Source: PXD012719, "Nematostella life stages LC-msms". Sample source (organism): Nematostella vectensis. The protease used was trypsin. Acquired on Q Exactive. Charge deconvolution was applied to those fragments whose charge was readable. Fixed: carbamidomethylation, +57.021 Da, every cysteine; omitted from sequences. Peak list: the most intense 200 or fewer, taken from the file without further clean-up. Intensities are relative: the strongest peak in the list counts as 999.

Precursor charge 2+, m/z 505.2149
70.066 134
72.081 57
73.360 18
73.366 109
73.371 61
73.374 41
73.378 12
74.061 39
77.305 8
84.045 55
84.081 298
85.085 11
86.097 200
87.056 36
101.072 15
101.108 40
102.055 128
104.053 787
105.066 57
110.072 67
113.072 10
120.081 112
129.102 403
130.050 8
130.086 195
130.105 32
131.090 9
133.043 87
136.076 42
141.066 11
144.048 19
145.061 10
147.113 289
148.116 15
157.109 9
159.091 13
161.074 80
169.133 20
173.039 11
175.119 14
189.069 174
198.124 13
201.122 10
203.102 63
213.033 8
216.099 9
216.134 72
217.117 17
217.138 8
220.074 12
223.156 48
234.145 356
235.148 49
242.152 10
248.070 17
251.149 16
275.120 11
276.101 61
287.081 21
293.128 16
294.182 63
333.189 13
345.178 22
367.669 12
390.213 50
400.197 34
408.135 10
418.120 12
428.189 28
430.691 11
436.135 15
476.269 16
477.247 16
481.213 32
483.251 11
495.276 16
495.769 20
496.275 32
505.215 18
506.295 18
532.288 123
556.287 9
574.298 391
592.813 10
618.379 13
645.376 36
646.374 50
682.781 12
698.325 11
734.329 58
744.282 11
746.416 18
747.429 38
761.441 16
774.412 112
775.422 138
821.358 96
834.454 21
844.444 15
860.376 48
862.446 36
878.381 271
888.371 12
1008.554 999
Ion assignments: 70.066 -> imm. P, 84.081 -> imm. K-NH3, 85.085 -> imm. K-NH3+i, 101.108 -> imm. K, 104.053 -> imm. M, 129.102 -> y1-H2O, 130.086 -> y1-NH3, 130.105 -> y1-H2O+i, 131.090 -> y1-NH3+i, 133.043 -> imm. C(cam), 147.113 -> y1, 148.116 -> y1+i, 159.091 -> imm. W, 161.074 -> a2, 189.069 -> b2, 276.101 -> b3, 333.189 -> y2, 367.669 -> y6²⁺, 390.213 -> y3, 408.135 -> a4, 418.120 -> b4-H2O, 430.691 -> y8-H2O²⁺, 436.135 -> b4, 477.247 -> y4, 505.215 -> parent²⁺, 556.287 -> y5-H2O, 574.298 -> y5, 734.329 -> y6, 821.358 -> y7, 860.376 -> y8-H2O, 878.381 -> y8
Peptide matches:
#1 MGSCPSGWK | 99%
Modifications: only the fixed ones; Molecular formula: C42H64N12O13S2; Monoisotopic mass: 1008.4157 Da; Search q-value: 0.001; Cleavage: one end was not made by the enzyme; Residues the ladder does not order: none